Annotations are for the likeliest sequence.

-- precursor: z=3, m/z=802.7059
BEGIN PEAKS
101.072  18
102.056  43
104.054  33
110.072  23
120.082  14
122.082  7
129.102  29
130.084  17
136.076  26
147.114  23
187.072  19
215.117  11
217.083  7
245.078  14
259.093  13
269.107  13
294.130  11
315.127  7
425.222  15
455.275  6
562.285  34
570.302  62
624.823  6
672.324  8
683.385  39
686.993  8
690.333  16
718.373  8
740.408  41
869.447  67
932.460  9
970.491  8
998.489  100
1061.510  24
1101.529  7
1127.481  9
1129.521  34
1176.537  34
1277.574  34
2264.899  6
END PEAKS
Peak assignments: 147.114 y1, 425.222 y3, 562.285 y4, 690.333 y5, 932.460 y7, 1061.510 y8, 1176.537 y9, 1277.574 y10, 455.275 b4, 570.302 b5, 683.385 b6, 740.408 b7, 869.447 b8, 998.489 b9, 1129.521 b10, 129.102 y1-H2O, 130.084 y1-NH3, 970.491 a9, 187.072 int. GE, 217.083 int. TD, 245.078 int. DE, 259.093 int. EE, 269.107 int. HM, 101.072 Q immonium, 102.056 E immonium, 104.054 M immonium, 110.072 H immonium, 120.082 F immonium
Proposed peptide: RVAQDLGEEMTDEEIQHMFK
Certainty: 99%
Other possibilities: n/a
Mods: none
Molecular formula: C101H160N28O36S2
Calculated monoisotopic mass: 2405.0991 Da
Mass error: -1.4 ppm
Bond coverage: 14 of 19
Neutral mass: 2405.096 Da
Order taken from the database: R1-Q4, E14-I15, M18-F19

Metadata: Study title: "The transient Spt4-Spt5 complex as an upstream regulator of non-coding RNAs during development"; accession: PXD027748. The sample originates from Paramecium tetraurelia. Sample conditions: material: whole-cell extract; time: beginning of sexual cycle (meiosis); medium: WGP medium, then starved; extract: anti-FLAG immunoprecipitate. Protease for the digest: trypsin. Mass spectrometer used: Q Exactive.